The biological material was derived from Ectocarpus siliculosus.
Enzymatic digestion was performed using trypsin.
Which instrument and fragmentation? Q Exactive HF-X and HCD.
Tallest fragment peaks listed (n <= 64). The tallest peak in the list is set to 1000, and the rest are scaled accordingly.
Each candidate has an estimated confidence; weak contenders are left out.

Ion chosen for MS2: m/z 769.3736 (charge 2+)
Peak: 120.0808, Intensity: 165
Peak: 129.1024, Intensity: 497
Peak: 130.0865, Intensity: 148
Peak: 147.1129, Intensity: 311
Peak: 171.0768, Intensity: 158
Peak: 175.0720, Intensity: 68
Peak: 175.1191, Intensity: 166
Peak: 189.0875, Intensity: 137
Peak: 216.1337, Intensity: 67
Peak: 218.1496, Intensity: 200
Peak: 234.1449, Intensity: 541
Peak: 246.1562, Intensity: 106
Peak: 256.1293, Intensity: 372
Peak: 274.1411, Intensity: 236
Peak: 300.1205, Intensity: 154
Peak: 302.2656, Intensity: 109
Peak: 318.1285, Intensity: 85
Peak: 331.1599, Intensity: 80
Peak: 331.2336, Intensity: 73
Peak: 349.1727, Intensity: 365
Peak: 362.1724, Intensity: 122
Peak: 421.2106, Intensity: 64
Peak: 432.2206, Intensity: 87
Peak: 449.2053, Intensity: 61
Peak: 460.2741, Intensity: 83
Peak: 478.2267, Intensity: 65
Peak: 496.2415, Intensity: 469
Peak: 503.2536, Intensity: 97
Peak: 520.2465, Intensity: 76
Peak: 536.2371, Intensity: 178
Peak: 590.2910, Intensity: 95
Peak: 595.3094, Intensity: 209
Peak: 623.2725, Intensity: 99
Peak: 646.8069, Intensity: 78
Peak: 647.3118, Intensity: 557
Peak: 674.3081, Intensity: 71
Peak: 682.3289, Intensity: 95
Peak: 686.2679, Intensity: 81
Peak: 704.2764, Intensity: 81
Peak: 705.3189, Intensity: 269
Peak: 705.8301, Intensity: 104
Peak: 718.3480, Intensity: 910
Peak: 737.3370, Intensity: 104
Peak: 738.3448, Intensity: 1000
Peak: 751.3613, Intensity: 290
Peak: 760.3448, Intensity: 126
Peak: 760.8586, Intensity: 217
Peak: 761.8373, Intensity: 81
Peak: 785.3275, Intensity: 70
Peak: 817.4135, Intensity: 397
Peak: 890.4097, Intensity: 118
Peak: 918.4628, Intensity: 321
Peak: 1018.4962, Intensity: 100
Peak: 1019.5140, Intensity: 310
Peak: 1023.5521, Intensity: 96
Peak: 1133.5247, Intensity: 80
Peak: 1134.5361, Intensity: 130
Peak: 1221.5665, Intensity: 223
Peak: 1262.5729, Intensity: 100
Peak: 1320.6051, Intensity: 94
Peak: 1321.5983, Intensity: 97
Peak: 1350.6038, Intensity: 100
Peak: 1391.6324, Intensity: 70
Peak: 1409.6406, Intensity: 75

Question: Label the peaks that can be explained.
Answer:
120.0808	immonium F
129.1024	y1-18
130.0865	y1-17
147.1129	y1
218.1496	y2
331.2336	y3
460.2741	y4
520.2465	b4
623.2725	y11-17^2
705.3189	y12^2
760.3448	b6-17
760.8586	p-17^2
890.4097	y8
1018.4962	y9
1133.5247	y10
1262.5729	y11
1320.6051	b11
1321.5983	b11 iso1
1391.6324	b12
1409.6406	y12

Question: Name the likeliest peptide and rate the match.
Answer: KFEDKEDADELAK
Assignment confidence: almost certain
Alternative assignments: nothing close

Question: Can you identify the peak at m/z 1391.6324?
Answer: The ion at m/z 1391.6324 is b12, corresponding to the first 12 residues (KFEDKEDADELA), charge 1+.

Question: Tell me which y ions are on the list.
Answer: y1, y2, y3, y4, y8, y9, y10, y11 and y12.